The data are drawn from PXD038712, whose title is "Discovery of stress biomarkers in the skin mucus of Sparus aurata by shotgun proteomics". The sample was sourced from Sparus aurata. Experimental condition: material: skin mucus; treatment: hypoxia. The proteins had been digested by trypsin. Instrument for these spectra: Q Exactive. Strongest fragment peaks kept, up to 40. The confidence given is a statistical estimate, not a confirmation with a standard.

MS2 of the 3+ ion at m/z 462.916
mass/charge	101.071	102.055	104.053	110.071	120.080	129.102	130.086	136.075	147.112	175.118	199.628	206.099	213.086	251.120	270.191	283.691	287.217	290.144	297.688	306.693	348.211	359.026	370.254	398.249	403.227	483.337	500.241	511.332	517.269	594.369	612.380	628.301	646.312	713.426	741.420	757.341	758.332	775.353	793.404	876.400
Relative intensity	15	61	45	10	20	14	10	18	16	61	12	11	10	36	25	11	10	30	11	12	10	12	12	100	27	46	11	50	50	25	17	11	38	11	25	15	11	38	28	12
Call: RLQLTEENLDR
Reliability: high, 99%
PTMs: none
Calculated monoisotopic mass: 1385.7263 Da
Matched intensity: 73%
Cleavages seen: 9 of 10
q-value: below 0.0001
Protein match: Tropomyosin alpha-3 chain-like (LOC115581997, A0A671UX99)
Organism: Sparus aurata
Neutral mass: 1385.726 Da
Order not fixed by the main ion series: R1-L2
Peaks accounted for:
101.071: immonium Q
102.055: immonium E
175.118: y1
199.628: b3++
270.191: b2
290.144: y2
297.688: b5-H2O++
306.693: b5++
370.254: a3
398.249: b3
403.227: y3
483.337: a4
500.241: y4-NH3
511.332: b4
517.269: y4
594.369: b5-H2O
612.380: b5
628.301: y5-H2O
646.312: y5
713.426: a6
741.420: b6
757.341: y6-H2O
758.332: y6-NH3
775.353: y6
876.400: y7